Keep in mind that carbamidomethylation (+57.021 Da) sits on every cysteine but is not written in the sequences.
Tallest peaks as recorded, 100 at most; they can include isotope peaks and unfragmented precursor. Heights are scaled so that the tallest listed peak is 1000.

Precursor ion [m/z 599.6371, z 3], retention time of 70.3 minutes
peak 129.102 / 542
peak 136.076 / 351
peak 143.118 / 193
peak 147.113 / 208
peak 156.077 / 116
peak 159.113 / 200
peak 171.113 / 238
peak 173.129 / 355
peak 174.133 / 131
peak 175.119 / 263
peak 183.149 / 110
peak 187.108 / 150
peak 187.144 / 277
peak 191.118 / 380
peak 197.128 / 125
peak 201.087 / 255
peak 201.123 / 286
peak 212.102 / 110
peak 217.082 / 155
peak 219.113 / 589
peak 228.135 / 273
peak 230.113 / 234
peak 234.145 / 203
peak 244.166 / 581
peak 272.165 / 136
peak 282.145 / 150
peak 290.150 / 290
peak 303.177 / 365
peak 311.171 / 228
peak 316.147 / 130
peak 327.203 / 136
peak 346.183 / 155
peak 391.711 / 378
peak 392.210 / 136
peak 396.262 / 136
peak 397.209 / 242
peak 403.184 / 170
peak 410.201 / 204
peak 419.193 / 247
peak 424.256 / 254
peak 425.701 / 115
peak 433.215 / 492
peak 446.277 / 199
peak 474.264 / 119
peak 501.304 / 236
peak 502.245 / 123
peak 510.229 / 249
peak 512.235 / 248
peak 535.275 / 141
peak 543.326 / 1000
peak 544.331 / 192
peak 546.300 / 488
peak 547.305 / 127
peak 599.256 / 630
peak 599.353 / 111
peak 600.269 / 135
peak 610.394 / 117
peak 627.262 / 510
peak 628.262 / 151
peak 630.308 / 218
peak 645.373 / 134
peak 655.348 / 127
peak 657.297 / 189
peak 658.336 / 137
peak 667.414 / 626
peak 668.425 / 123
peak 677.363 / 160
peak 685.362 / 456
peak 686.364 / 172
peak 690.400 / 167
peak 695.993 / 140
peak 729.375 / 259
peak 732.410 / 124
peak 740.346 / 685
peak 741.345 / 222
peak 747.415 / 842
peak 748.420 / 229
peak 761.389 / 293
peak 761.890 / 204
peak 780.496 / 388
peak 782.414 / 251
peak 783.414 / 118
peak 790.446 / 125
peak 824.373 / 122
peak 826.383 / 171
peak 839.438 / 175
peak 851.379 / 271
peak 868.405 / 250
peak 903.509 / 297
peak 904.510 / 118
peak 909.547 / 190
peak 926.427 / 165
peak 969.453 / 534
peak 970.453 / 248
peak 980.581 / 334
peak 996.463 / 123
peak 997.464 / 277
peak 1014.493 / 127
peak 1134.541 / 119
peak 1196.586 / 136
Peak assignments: 129.10 y1-H2O, 136.08 Imm-Y, 147.11 y1, 159.11 a2, 187.11 b2, 228.14 internal VGA, 234.15 y2, 327.20 internal VVGA, 397.21 y3, 403.18 b4, 425.70 y7-H2O^2, 512.24 y4, 627.26 y5, 628.26 y5+i, 658.34 b7, 729.38 b8, 740.35 y6, 741.35 y6+i, 851.38 y7-NH3, 868.41 y7, 969.45 y8, 970.45 y8+i, 1196.59 y11
Sequences that fit: {"VSSEVVGAVTQIDDYSK": "secure, 99%"}
PTMs: none | Explained intensity: 25% | Source protein: Lon protease (lon, A0ABX6ELR3) | Position in protein: 154-170 | Neutral mass: 1795.889 Da

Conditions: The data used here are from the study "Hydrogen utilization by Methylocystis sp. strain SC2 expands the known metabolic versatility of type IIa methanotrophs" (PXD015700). The sample derives from Methylocystis hydrogenophila. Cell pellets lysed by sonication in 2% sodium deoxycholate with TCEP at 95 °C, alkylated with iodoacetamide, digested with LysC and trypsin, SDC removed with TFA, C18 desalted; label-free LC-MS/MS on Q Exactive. Experimental condition: strain: SC2; material: cells. Peptides were generated by digestion with trypsin. The instrument in this experiment was Q Exactive.